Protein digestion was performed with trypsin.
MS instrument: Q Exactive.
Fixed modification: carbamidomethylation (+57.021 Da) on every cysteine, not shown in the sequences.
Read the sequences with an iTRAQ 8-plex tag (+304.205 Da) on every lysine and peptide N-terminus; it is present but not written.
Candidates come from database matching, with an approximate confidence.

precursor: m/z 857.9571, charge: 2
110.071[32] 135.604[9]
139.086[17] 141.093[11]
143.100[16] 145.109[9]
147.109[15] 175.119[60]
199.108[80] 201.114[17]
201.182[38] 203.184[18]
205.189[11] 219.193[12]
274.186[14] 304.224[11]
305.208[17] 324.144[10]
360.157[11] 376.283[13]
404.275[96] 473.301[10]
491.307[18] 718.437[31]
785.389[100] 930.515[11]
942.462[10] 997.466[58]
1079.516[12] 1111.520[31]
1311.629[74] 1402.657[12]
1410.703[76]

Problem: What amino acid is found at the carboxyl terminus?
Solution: The residue is arginine (R).

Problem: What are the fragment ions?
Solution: 175.119 (y1+), 785.389 (y7+), 997.466 (y9+), 1111.520 (y10+), 1311.629 (y12+), 404.275 (b1+), 491.307 (b2+), 718.437 (b4+), 930.515 (b6+), 473.301 (b2-H2O+), 376.283 (a1+), 360.157 (internal-PDF)

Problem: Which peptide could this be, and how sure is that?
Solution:
* VSLNPDFSFSAAR (99%)

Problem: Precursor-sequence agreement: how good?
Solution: Theoretical m/z = 857.9569, thus error = +0.2 ppm.

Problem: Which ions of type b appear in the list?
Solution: b1, b2, b4 and b6.

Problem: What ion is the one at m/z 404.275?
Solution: Peak at m/z 404.275, assigned b1+: the first residue (V), charge 1+.

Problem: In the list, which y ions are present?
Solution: y1, y7, y9, y10 and y12.